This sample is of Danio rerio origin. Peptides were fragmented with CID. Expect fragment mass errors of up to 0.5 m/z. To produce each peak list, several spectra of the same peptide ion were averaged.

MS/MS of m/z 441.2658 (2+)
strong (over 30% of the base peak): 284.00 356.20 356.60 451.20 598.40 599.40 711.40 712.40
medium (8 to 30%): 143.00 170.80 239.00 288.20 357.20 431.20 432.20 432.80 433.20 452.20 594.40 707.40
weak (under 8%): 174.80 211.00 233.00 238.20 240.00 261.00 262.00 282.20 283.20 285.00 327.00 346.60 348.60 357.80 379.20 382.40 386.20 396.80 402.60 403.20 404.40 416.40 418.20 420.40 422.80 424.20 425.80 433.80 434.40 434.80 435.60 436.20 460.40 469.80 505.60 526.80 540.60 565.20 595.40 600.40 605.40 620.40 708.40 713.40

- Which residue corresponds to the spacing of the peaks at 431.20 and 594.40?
  Difference 163.20, in line with tyrosine (Y) (residue mass 163.06).

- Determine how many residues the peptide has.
  7 amino acid residues.

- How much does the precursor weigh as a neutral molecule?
  By the relation M = (m/z − 1.00728) × 2, M is 880.517 Da.

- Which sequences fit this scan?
  GIIFYLR, probability 98%

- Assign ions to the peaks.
  a2 = 143.00, b3 = 284.00, y2 = 288.20, y5^2 = 356.20, b4 = 431.20, y3 = 451.20, y3 isotope = 452.20, b5 = 594.40, b5 isotope = 595.40, y4 = 598.40, y4 isotope = 599.40, b6 = 707.40, y5 = 711.40, y5 isotope = 712.40

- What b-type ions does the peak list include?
  b3, b4, b5 and b6.

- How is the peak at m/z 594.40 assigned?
  m/z 594.40 corresponds to b5, i.e. the first 5 residues (GIIFY), charge 1+.

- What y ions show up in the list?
  y2, y3, y4 and y5.